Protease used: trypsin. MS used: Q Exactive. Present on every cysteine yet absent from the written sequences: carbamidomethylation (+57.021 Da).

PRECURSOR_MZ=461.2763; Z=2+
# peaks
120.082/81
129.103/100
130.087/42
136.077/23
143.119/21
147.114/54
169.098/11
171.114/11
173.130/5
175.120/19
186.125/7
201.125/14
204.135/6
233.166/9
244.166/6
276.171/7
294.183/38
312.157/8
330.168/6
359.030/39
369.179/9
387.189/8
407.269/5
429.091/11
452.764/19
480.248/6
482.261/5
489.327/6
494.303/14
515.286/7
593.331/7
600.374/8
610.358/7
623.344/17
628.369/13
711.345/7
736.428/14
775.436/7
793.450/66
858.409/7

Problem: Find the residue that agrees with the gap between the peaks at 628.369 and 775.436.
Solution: The spacing of 147.067 matches phenylalanine (F), whose residue mass is 147.068.

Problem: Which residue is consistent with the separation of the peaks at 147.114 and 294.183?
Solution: The distance between the peaks is 147.069, which fits the residue mass of phenylalanine (F), 147.068.

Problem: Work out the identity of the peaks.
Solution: 120.082 immonium F, 129.103 y1-H2O, 130.087 y1-NH3, 143.119 GI-CO internal, 147.114 y1, 169.098 b2-NH3, 171.114 GI internal, 173.130 SL-CO internal, 186.125 b2, 201.125 SL internal, 276.171 y2-H2O, 294.183 y2, 312.157 IES-H2O internal, 330.168 IES internal, 387.189 GIES internal, 407.269 y3, 452.764 precursor-NH3++, 494.303 y4, 515.286 b5, 600.374 a6, 610.358 b6-H2O, 623.344 y5, 628.369 b6, 736.428 y6, 775.436 b7, 793.450 y7

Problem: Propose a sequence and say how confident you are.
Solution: KGIESLFK (confidence 99%)

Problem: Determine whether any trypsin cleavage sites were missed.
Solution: The count is 1, after K1.

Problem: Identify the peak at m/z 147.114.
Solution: At m/z 147.114: y1, corresponding to the last residue (K), charge 1+.

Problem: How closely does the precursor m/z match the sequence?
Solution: The deviation from the calculated m/z of 461.2738 is +5.3 ppm.

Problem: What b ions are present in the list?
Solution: b2, b5, b6 and b7.